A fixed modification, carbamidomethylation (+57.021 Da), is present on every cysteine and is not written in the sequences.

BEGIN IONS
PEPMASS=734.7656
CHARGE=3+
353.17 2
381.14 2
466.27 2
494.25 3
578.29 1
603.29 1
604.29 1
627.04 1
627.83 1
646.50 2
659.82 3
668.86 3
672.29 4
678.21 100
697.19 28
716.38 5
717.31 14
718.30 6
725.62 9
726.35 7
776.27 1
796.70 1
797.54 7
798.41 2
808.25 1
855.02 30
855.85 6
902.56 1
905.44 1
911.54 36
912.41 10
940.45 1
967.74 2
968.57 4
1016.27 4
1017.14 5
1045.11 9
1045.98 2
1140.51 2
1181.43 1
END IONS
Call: IGPILDNSTLQSEVK[+4.0251]PILEK[+4.0251] (confidence 99%)
PTMs: a SILAC label on K15 and a SILAC label on K20 | Monoisotopic mass: 2201.2759 Da | Error: -0.4 ppm | Matched intensity: 76% | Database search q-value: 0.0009 | From protein: Serine/threonine-protein phosphatase 2A 65 kDa regulatory subunit A alpha isoform (PPP2R1A, P30153) | Residues: 547-566 | Protein's organism: Homo sapiens | Measured neutral mass: 2201.275 Da
Peak identities:
a4 353.17
b4 381.14
b5 494.25
y18^3 678.21
y12^2 or y19^3 697.19
y6-18 717.31
y6-18 M+1 718.30
b14-18^2 725.62
y14^2 797.54
y15^2 855.02
y16^2 or b9 911.54
y19^2 1045.11

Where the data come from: Organism: Homo sapiens. Sample conditions: strain: 293T; material: cell lysate; extract: streptavidin affinity purification. Proteolytic enzyme: trypsin. Acquired on LTQ Orbitrap Velos. MS2 resolution: low (0.5 m/z tolerance).